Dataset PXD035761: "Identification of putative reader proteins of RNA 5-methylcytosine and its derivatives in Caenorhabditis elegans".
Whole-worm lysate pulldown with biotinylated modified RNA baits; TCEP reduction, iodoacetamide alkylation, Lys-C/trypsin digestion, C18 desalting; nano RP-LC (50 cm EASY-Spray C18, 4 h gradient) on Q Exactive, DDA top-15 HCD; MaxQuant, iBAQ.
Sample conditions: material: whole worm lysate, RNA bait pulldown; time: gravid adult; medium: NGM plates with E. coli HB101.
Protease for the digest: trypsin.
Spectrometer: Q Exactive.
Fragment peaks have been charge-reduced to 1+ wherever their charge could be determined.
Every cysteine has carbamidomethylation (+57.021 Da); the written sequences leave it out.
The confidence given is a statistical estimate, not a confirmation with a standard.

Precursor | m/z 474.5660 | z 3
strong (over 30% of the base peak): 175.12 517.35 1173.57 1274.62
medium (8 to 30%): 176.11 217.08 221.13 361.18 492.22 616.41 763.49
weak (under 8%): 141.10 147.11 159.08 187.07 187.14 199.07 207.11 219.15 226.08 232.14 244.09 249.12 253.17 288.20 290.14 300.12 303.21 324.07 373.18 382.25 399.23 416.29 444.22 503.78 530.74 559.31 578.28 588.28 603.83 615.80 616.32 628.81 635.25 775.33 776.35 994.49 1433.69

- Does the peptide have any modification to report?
  No modifications to list.

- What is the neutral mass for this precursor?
  1420.676 Da = 3 × (m/z − 1.00728).

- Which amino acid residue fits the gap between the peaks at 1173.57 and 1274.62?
  Gap 101.05: threonine (T), residue mass 101.05.

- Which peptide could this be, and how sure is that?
  FTLREPGEMADR, 0.99

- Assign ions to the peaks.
  internal GE-CO 159.08
y1 175.12
internal GE 187.07
a2 221.13
b2 249.12
y2 290.14
y3 361.18
y4 492.22
y9 2+ 530.74
y10-H2O 2+ 578.28
y11-H2O 2+ 628.81
y7 775.33
y10 1173.57
y11 1274.62

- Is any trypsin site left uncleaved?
  Missed cleavage count: 1; located after R4.

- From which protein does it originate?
  Chromodomain-helicase-DNA-binding protein 1 (chd-1, O17909), residues 1366 to 1377.

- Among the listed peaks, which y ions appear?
  y1, y2, y3, y4, y7, y9, y10 and y11.